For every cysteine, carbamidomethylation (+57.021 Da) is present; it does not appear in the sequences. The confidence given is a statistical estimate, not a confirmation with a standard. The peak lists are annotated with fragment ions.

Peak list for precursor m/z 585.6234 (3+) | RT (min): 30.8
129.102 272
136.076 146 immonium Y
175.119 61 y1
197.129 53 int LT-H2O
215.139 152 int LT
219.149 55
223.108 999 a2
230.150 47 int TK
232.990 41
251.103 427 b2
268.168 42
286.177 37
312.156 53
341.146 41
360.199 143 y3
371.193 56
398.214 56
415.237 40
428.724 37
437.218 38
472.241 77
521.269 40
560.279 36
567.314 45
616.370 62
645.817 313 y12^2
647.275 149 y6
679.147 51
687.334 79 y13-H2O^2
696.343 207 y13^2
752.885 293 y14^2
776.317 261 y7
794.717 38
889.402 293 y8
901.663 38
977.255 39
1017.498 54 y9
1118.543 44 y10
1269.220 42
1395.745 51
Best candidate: SYLTTATKIEGDDQGR - almost certain, 99%
Modified residues: none
Calculated monoisotopic mass: 1753.8483 Da
Matched intensity: 74%
Backbone bonds with an ion: 10 of 15
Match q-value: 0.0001
Taxon: Synechocystis sp.
Neutral mass: 1753.848 Da

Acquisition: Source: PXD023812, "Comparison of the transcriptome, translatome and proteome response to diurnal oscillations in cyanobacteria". This sample is of Synechocystis sp. PCC 6803 substr. GT-I origin. Sample details: strain: PCC 6803 substrain GT-I; material: cells; medium: BG-11; setting: turbidostat photobioreactor, artificial day-night light regime, 7% CO2. Protein cleavage by trypsin. Spectra were recorded on Q Exactive HF using HCD fragmentation.